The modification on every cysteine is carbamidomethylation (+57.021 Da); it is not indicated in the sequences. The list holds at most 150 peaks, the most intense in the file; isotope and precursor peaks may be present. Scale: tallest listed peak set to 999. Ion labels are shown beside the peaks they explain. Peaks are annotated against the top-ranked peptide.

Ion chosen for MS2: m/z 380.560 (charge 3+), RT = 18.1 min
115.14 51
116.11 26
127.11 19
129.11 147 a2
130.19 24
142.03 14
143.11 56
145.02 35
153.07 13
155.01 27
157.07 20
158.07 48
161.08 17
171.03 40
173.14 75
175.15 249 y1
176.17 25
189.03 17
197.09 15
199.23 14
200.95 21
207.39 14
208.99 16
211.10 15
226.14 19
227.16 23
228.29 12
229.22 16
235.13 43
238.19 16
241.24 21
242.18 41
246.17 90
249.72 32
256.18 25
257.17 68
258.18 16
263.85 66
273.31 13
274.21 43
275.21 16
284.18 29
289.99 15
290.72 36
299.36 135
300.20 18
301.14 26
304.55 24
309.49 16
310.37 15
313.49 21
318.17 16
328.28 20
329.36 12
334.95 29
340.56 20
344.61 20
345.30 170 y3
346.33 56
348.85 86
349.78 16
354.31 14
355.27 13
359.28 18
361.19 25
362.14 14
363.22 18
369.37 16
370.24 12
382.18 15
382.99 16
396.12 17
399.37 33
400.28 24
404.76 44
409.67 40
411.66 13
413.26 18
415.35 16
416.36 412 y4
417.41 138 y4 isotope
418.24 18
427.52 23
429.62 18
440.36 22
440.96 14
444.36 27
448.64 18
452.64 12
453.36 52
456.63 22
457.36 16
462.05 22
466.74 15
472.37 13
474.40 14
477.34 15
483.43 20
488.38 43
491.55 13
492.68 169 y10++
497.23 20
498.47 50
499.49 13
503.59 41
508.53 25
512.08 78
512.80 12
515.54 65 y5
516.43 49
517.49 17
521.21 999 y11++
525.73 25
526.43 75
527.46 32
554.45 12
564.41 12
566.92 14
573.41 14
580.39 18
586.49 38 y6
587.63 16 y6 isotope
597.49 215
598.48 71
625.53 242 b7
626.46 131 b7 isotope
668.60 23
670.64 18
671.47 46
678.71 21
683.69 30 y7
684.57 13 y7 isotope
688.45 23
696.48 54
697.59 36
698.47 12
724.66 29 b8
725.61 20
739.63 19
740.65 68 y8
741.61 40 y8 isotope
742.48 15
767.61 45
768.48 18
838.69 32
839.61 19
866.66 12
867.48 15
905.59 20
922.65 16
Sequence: VGSRGPAVAAVR - 99%
Elemental formula: C48H86N18O14
Matched intensity: 44%
Bond coverage: 9 of 11
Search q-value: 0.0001
Source protein: L,D-transpeptidase family protein (KEC54_08040, A0A1P8QIM4)
Taxon: Methylorubrum extorquens

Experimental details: Species of origin: Methylorubrum extorquens PA1. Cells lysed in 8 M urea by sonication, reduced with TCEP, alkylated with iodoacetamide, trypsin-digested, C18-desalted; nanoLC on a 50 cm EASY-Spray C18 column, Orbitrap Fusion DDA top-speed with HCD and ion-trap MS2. Experimental condition: strain: PA1; material: bacterial cells. The sample was digested using trypsin. Instrument used: Orbitrap Fusion. Fragmentation used: HCD. Low-resolution MS/MS; allow 0.5 m/z on fragment masses.